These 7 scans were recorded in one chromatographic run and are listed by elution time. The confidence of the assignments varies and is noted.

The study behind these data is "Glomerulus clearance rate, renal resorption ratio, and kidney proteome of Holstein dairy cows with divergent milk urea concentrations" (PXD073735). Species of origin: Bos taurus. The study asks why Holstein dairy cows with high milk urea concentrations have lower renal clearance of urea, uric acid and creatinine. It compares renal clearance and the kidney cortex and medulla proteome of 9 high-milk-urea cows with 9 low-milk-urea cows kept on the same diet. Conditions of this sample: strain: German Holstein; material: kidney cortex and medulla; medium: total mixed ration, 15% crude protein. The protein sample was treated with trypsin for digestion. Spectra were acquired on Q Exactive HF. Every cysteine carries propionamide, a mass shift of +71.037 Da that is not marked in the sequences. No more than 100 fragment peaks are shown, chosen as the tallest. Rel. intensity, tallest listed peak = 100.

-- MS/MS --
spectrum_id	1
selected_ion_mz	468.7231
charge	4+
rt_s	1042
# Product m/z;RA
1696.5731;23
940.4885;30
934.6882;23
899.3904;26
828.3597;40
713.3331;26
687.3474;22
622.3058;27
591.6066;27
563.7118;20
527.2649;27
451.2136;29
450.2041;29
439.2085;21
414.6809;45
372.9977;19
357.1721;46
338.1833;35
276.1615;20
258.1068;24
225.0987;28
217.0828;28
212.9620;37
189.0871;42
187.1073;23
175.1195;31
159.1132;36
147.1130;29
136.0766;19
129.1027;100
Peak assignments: 357.1721 = y6 2+, 414.6809 = y7 2+, 828.3597 = y7, 159.1132 = a2, 175.1195 = y1, 450.2041 = y8 2+, 591.6066 = y16 3+, 527.2649 = y4, 899.3904 = y8, 713.3331 = y6, 258.1068 = int. AAN[+0.9840], 187.1073 = b2
Peptide: VSELEKDTAAN[+0.9840]GEQHSR - 90%
PTMs: deamidation on N11 | Precursor error: -1.3 ppm | Backbone bonds with an ion: 7 of 16 | Source protein: Rab11 family-interacting protein 3 (RAB11FIP3, A0A3Q1LHY8) | Measured neutral mass: 1870.863 Da

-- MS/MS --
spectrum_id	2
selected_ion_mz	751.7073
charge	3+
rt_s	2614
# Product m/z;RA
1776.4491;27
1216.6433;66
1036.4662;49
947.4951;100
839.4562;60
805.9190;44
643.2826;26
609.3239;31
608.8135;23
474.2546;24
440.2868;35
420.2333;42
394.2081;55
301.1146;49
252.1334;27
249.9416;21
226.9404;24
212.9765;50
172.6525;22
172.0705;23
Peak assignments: 947.4951 = y9, 1216.6433 = y12, 394.2081 = int. PPAQ, 301.1146 = b3, 1036.4662 = b11, 474.2546 = y9 2+, 608.8135 = y12 2+, 172.0705 = b2
Peptide: GNELGGDPPAQPTAPSTTSEVVK selected as M+1 - 60%
Measured neutral mass: 2252.100 Da (M+1 peak)

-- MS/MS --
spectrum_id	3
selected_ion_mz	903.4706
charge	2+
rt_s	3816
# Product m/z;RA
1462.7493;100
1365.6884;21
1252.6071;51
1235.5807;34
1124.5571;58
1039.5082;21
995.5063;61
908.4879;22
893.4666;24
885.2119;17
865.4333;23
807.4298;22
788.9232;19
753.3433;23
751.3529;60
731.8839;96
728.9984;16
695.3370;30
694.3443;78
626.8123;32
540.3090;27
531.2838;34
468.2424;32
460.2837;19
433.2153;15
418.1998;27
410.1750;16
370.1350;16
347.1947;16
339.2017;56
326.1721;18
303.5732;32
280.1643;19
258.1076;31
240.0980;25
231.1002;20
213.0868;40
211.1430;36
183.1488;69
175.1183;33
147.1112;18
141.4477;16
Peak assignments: 1462.7493 = y12, 731.8839 = y12 2+, 694.3443 = y5, 183.1488 = int. IP-CO, 995.5063 = y8, 1124.5571 = y9, 339.2017 = int. PLQ, 1252.6071 = y10, 213.0868 = b2-H2O, 211.1430 = int. IP, 531.2838 = y4, 1235.5807 = y10-NH3, 175.1183 = y1, 626.8123 = y10 2+, 468.2424 = int. PLQE, 258.1076 = int. QE, 418.1998 = y3, 240.0980 = int. QE-H2O, 807.4298 = y6, 908.4879 = y7, 1365.6884 = y11, 231.1002 = b2, 326.1721 = b3-H2O
Peptide: ETIPLQESTLYLQDR - 75%
Measured neutral mass: 1804.927 Da

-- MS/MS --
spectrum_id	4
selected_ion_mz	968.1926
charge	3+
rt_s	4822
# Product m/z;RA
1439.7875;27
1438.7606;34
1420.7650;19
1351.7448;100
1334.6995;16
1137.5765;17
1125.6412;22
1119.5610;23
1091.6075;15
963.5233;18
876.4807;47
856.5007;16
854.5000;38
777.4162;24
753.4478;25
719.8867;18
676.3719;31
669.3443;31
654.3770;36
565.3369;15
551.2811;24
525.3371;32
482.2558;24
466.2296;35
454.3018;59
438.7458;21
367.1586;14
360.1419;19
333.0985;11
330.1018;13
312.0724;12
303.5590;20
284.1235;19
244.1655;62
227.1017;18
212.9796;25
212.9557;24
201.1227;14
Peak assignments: 1351.7448 = y13, 244.1655 = y2, 454.3018 = y4, 854.5000 = y8, 654.3770 = y6, 466.2296 = int. PPGVD, 1438.7606 = y14, 525.3371 = y5, 676.3719 = y13 2+, 753.4478 = y7, 777.4162 = b8, 1125.6412 = y11, 284.1235 = int. PEG, 1420.7650 = y14-H2O, 227.1017 = int. PE, 719.8867 = y14 2+, 1334.6995 = y13-NH3, 565.3369 = b6, 201.1227 = int. SL
Peptide: TLPPGVDPTLVSSSLSPEGTLTVEAPLPK - 90%
PTMs: none | Precursor error: -0.9 ppm | Backbone bonds with an ion: 11 of 28 | Source protein: Heat shock protein beta-1 (HSPB1, Q3T149) | Measured neutral mass: 2901.556 Da | Specificity: one end was not made by the enzyme

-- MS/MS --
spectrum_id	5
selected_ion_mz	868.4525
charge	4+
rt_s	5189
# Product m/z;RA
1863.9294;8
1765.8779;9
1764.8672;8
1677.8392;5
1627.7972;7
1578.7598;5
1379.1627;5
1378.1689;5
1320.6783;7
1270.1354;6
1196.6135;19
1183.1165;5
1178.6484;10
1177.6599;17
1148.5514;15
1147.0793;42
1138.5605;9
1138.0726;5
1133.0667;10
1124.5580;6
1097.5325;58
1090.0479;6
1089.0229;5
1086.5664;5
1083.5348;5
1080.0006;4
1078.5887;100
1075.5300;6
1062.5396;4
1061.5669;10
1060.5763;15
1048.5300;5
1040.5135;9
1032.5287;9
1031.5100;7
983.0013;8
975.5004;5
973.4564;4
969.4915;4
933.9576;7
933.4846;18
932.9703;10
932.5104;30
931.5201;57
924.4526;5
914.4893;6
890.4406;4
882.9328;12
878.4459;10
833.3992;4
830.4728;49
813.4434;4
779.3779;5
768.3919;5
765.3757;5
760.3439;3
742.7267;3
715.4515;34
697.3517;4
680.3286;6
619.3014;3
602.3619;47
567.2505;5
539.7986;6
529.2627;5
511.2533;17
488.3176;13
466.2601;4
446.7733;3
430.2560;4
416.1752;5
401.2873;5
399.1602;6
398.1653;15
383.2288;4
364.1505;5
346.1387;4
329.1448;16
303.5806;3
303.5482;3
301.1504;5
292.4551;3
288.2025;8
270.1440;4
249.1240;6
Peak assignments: 1078.5887 = y9, 1097.5325 = b20 2+, 931.5201 = y8, 830.4728 = y7, 602.3619 = y5, 1147.0793 = b21 2+, 715.4515 = y6, 1196.6135 = b22 2+, 1177.6599 = y10, 511.2533 = b5-H2O, 329.1448 = b3, 1060.5763 = y9-H2O, 398.1653 = b4-H2O, 488.3176 = y4, 882.9328 = b16 2+, 1061.5669 = y9-NH3, 1040.5135 = b19 2+, 1765.8779 = b16 iso1, 1138.5605 = b21-NH3 2+, 288.2025 = y2, 1863.9294 = b17, 1764.8672 = b16, 1320.6783 = b24 2+, 1627.7972 = b15, 1031.5100 = b19-H2O 2+, 249.1240 = int. FT, 1270.1354 = b23 2+, 539.7986 = y9 2+, 914.4893 = y8-NH3, 1089.0229 = b20-NH3 2+, 529.2627 = b5, 416.1752 = b4, 364.1505 = int. FTD, 1138.0726 = b21-H2O 2+, 301.1504 = a3, 401.2873 = y3, 1378.1689 = b25 2+, 973.4564 = b9, 346.1387 = int. FTD-H2O, 466.2601 = y8 2+, 697.3517 = b7-H2O, 813.4434 = y7-NH3
Peptide: DNVSISVEEGKENILHVSENVVFTDINSILR selected as M+1 - 99%
PTMs: none | Backbone bonds with an ion: 18 of 30 | Source protein: Bifunctional glutamate/proline--tRNA ligase (EPRS1, A0AAA9TMZ2) | Measured neutral mass: 3469.781 Da (M+1 peak)

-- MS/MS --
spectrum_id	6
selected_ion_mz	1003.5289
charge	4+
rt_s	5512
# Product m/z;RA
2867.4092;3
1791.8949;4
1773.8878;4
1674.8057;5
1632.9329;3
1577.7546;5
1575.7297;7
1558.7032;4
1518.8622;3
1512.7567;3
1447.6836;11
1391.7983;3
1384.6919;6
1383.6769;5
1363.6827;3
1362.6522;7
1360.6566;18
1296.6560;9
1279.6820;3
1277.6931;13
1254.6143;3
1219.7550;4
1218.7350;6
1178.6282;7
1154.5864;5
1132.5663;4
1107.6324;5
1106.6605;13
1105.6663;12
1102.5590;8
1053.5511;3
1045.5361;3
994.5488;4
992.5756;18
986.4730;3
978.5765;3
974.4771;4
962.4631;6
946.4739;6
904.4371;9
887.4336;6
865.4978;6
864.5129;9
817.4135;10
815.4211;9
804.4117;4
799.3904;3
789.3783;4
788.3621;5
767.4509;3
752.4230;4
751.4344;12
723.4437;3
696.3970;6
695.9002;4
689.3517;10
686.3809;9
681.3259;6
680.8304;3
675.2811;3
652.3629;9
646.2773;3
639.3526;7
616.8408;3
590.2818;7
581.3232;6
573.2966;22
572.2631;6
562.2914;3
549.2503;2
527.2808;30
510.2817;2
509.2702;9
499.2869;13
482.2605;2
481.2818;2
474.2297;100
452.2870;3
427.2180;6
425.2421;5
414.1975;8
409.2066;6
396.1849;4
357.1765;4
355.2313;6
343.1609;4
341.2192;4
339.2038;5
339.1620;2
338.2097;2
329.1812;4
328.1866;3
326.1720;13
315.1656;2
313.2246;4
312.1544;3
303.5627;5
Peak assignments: 474.2297 = y4, 527.2808 = b6, 573.2966 = y5, 1360.6566 = y12, 499.2869 = a6, 1277.6931 = b13, 326.1720 = int. PLD, 1447.6836 = y13, 689.3517 = int. PLDTYV, 815.4211 = y7, 1296.6560 = y12-CH4SO, 509.2702 = b6-H2O, 652.3629 = int. PQLLEA, 686.3809 = y6, 414.1975 = b5, 590.2818 = int. PLDTY, 1575.7297 = y14, 1178.6282 = b12, 581.3232 = int. PQLLE, 427.2180 = int. PLDT, 946.4739 = y8, 681.3259 = y12 2+ iso1, 355.2313 = int. QLL, 1674.8057 = y15, 339.2038 = int. IPQ, 396.1849 = b5-H2O, 341.2192 = int. GLGI, 357.1765 = b4, 1132.5663 = y20 2+, 343.1609 = int. DGLG, 329.1812 = a4, 1558.7032 = y14-NH3, 1773.8878 = y16-CH4SO, 680.8304 = y12 2+, 452.2870 = int. IPQL, 1045.5361 = y9, 1632.9329 = b16, 675.2811 = int. PAM[+15.9949]VME, 339.1620 = b4-H2O, 315.1656 = int. VQS
Peptide: ADGLGIPQLLEAVLQ[+0.9840]LLPLDTYVQSPAM[+15.9949]VMELVPSDR selected as M+2 - 45%; or ADGLGIPQLLEAVLQLLPLDTYVQSPAM[+15.9949]VMELVPSDR selected as M+3 - 40%
Source protein: Fucose mutarotase (FUOM, Q0P563) | Measured neutral mass: 4010.086 Da (M+2 peak)

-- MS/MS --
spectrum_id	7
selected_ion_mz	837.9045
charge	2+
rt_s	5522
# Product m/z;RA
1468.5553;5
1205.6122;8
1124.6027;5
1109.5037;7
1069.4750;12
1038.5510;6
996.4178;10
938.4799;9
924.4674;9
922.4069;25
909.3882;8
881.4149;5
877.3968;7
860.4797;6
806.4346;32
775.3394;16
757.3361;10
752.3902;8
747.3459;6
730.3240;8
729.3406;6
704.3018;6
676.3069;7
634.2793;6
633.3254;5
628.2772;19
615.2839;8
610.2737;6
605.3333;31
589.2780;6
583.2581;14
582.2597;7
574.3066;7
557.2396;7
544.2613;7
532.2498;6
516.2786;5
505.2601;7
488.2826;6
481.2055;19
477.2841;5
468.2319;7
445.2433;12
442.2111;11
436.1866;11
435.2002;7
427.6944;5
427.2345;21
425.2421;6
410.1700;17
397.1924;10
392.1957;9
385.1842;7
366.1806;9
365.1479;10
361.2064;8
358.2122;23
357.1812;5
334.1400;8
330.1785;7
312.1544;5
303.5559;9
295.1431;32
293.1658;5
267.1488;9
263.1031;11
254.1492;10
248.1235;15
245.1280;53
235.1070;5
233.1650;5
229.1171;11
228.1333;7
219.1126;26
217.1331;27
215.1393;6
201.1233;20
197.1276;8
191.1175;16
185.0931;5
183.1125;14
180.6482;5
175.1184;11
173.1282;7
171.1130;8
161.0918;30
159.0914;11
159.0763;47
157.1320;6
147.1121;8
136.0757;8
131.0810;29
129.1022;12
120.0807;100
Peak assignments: 120.0807 = imm. F, 605.3333 = y6, 161.0918 = y2, 219.1126 = b2, 922.4069 = b7, 358.2122 = int. PFL, 481.2055 = b4, 628.2772 = b5, 410.1700 = int. FDF, 775.3394 = b6, 191.1175 = a2, 248.1235 = y3, 445.2433 = int. PFLS, 1069.4750 = b8, 442.2111 = int. FFF, 757.3361 = b6-H2O, 366.1806 = b3, 392.1957 = int. FFP, 334.1400 = int. AFD, 752.3902 = y7, 361.2064 = y4, 557.2396 = int. FDFF, 747.3459 = a6, 589.2780 = int. FFFF, 610.2737 = b5-H2O, 516.2786 = int. PFLSA
Peptide: FAFDFFFFPFLSAA selected as M+1 - 99%
PTMs: none | Backbone bonds with an ion: 10 of 13 | Source protein: Wolframin (WFS1, G3N348) | Measured neutral mass: 1673.794 Da (M+1 peak)